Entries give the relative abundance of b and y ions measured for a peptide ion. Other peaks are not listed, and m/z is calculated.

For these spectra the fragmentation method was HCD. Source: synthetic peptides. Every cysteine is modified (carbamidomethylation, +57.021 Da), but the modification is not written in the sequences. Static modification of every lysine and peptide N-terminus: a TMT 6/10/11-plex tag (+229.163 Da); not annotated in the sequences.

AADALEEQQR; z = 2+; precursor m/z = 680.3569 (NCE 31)
175.119 28 y(1)
301.207 27 b(1)
303.178 5 y(2)
372.244 15 b(2)
431.236 35 y(3)
487.271 100 b(3)
558.308 19 b(4)
560.279 36 y(4)
689.321 8 y(5)
800.435 55 b(6)
802.405 8 y(6)
873.442 96 y(7)
929.478 43 b(7)
988.469 15 y(8)
1057.536 18 b(8)
1059.506 27 y(9)
1185.595 17 b(9)

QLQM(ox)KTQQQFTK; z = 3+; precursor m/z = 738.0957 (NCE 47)
120.081 73 Imm-F
358.229 100 b(1)
376.276 51 y(1)
471.313 40 b(2)
477.323 31 y(2)
599.371 27 b(3)
624.392 23 y(3)
733.940 3 y(8)^2
752.450 12 y(4)
880.509 7 y(5)
1008.568 6 y(6)

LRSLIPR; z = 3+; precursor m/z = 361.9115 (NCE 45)
136.589 1 y(2)^2
175.119 100 y(1)
193.132 1 y(3)^2
250.181 51 b(2)^2
272.172 73 y(2)
293.697 28 b(3)^2
343.254 29 b(1)
350.239 5 b(4)^2
371.240 2 y(6)^2
385.256 14 y(3)
498.340 9 y(4)
499.355 6 b(2)
585.372 16 y(5)
586.387 8 b(3)
699.471 3 b(4)

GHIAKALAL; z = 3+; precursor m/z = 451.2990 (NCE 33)
132.102 12 y(1)
203.139 14 y(2)
212.629 12 b(2)^2
269.171 24 b(3)^2
287.192 5 b(1)
304.690 26 b(4)^2
424.251 100 b(2)
483.318 29 b(5)^2
518.837 60 b(6)^2
537.335 5 b(3)
575.379 33 b(7)^2
610.898 14 b(8)^2
744.518 10 y(5)
815.555 10 y(6)

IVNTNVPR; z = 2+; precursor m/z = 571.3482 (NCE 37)
175.119 24 y(1)
272.172 28 y(2)
343.254 35 b(1)
371.240 7 y(3)
442.323 21 b(2)
485.283 6 y(4)
556.366 26 b(3)
586.331 10 y(5)
657.413 30 b(4)
700.374 20 y(6)
771.456 100 b(5)
799.442 69 y(7)
870.525 39 b(6)

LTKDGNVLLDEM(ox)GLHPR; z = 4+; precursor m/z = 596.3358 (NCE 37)
175.119 6 y(1)
205.119 4 y(3)^2
272.172 26 y(2)
290.172 1 y(5)^2
343.254 2 b(1)
363.689 2 y(6)^2
401.284 4 b(3)^2
409.231 12 y(3)
428.211 1 y(7)^2
458.797 13 b(4)^2
485.724 1 y(8)^2
487.308 13 b(5)^2
522.315 4 y(4)
542.266 1 y(9)^2
544.329 100 b(6)^2
579.336 19 y(5)
593.863 83 b(7)^2
650.405 40 b(8)^2
706.948 8 b(9)^2
726.372 4 y(6)
764.461 19 b(10)^2
828.982 5 b(11)^2
855.414 3 y(7)
931.011 1 b(13)^2
970.441 6 y(8)
1020.541 2 y(16)^2
1083.525 2 y(9)